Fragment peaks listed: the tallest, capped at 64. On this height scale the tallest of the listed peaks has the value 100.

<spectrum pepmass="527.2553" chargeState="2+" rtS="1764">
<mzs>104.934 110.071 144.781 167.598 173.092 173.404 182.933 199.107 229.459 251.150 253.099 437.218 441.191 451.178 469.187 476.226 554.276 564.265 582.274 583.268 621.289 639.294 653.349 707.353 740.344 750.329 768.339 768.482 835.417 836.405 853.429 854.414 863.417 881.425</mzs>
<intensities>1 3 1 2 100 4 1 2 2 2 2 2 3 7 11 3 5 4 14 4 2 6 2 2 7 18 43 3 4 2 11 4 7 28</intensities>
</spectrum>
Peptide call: EMAHLGEIPG
Match probability: 98%
Chemical formula: C45H72N12O15S
Explained intensity: 88%
Bonds covered: 5 of 9
Neutral mass: 1052.496 Da
Assigned peaks:
Imm-H 110.071
y2+ 173.092
internal HL 251.150
internal HLGE 437.218
a4+ 441.191
b4-H2O+ 451.178
b4+ 469.187
a5+ 554.276
b5-H2O+ 564.265
b5+ 582.274
b6-H2O+ 621.289
b6+ 639.294
a7+ 740.344
b7-H2O+ 750.329
b7+ 768.339
a8+ 853.429
b8-H2O+ 863.417
b8+ 881.425

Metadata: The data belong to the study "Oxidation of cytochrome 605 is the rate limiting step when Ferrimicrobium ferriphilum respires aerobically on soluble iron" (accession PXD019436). Organism(s): Ferrimicrobium acidiphilum DSM 19497. Recorded for this sample: strain: DSM 19497; material: cells. Protein digestion was performed with trypsin. Setup: Orbitrap Fusion, HCD.